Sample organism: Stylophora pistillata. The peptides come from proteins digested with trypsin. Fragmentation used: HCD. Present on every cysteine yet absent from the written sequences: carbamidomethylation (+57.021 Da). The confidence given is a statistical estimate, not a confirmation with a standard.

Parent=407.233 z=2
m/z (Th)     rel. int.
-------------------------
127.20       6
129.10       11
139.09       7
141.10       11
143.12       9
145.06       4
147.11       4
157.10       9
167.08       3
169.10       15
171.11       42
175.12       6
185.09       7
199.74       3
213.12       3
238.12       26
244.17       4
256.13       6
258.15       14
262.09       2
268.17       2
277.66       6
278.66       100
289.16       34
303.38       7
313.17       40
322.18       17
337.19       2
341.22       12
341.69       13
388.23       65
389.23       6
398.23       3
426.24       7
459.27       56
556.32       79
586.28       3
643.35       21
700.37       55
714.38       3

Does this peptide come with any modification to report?
Nope.

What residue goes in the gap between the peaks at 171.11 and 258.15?
A gap of 87.04 fits serine (S), residue mass 87.03.

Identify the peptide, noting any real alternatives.
LGSPAVGGR
Confidence: 99%

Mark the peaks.
int VG-CO at 129.10, int PA-CO at 141.10, a2+ at 143.12, int GS at 145.06, int VG at 157.10, int SP-H2O at 167.08, int PA at 169.10, b2+ at 171.11, y1+ at 175.12, int SP at 185.09, int SPA-H2O at 238.12, int SPA at 256.13, b3+ at 258.15, int PAV at 268.17, y6++ at 278.66, y3+ at 289.16, y7-H2O++ at 313.17, y7++ at 322.18, b4-H2O+ at 337.19, y8-H2O++ at 341.69, y4+ at 388.23, parent-H2O++ at 398.23, y5+ at 459.27, y6+ at 556.32, y7+ at 643.35, y8+ at 700.37

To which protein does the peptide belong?
Chromatin target of PRMT1 protein (Chtop, A0A2B4RV88), residues 103 to 111.

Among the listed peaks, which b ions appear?
b2 and b3.

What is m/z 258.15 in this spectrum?
The peak at m/z 258.15 comes from b3+, that is, the first 3 residues (LGS), charge 1+.